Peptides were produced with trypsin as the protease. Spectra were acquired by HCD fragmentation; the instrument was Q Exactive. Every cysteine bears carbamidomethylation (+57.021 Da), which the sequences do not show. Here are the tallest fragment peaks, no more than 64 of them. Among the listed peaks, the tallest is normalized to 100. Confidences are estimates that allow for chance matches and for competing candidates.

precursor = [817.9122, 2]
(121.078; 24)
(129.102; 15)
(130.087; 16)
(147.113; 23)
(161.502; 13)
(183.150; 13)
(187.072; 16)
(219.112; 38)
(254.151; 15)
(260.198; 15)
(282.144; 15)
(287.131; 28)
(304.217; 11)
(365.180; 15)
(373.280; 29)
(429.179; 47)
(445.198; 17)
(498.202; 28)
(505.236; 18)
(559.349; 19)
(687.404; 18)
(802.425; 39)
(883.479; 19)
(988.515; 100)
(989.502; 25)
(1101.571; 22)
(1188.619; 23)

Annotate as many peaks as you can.
129.102  y1-H2O
130.087  y1-NH3
147.113  y1
187.072  b2
260.198  y2
282.144  b3-H2O
373.280  y3
429.179  b4-H2O
559.349  y5
687.404  y6
802.425  y7
988.515  y8
1188.619  y10

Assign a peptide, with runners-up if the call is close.
EGIM(ox)SIWDQADIIK
Posterior probability: 98%
Could also be: none in contention